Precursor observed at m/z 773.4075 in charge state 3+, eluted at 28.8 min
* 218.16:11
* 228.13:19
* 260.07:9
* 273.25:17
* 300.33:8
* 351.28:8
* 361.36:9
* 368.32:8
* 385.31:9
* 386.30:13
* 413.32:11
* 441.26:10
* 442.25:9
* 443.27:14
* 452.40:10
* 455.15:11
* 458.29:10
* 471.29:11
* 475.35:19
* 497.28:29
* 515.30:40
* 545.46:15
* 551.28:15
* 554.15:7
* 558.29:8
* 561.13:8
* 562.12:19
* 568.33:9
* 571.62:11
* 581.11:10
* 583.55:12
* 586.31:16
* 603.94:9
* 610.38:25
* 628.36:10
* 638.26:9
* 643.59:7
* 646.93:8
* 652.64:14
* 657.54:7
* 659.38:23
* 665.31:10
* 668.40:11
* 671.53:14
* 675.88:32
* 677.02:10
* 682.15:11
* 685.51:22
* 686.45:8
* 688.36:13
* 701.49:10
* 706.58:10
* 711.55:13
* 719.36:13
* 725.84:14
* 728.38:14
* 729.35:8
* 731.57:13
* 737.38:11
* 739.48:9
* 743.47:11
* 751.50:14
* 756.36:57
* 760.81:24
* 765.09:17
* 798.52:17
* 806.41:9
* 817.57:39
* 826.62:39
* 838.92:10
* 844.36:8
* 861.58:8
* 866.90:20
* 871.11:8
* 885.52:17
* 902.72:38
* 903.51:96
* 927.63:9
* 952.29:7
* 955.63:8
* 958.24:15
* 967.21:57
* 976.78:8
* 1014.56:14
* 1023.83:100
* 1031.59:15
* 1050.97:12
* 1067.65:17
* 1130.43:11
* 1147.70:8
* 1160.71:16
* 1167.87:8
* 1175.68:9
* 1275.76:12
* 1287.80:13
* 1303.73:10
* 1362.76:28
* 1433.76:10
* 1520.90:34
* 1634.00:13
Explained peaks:
218.16	y2+ +AK
545.46	y5+ +VVE
719.36	y7+ +SS
806.41	y8+ +S
903.51	y9+ +P
452.40	y9++
1031.59	y10+ +K
1160.71	y11+ +E
581.11	y11++
1275.76	y12+ +D
1362.76	y13+ +S
682.15	y13++
1433.76	y14+ +A
1520.90	y15+ +S
1634.00	y16+ +L
817.57	y16++
902.72	y18++ +AV
967.21	y19++ +E
1023.83	y20++ +L
273.25	b2+ +(cam)-SK
386.30	b3+ +L
515.30	b4+ +E
586.31	b5+ +A
685.51	b6+ +V
798.52	b7+ +L
885.52	b8+ +S
443.27	b8++
1287.80	b12+
844.36	b16++
701.49	y7-H2O+
368.32	b3-H2O+
568.33	b5-H2O+
668.40	b6-NH3+
657.54	a6+
1014.56	y10-NH3+ or y20-H2O++
686.45	b6+ iso1
What it could be:
  (cam)-SKLEAVLSASDEKPSSSVVEAK 60%
  SK(cam)LEAVLSASDEKPSSSVVEAK 10%
  another sequence or form 30%
Too few site-determining ions to place the modification firmly.
Measured neutral mass: 2317.201 Da

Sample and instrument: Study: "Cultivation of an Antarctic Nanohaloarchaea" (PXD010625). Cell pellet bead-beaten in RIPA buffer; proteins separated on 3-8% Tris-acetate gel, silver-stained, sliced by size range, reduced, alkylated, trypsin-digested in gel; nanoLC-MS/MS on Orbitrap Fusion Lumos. Sample conditions: run type: fraction series; organism: Candidatus Nanohaloarchaeum antarcticus with Halorubrum lacusprofundi (enrichment co-culture); material: cells (whole cell protein extract); extract: SDS-PAGE gel slice, in-gel trypsin digest; fraction: gel slice 175-315 kDa. Proteolytic enzyme: trypsin. Run on Orbitrap Fusion Lumos. Fragments were measured at unit resolution, so match them within 0.5 m/z.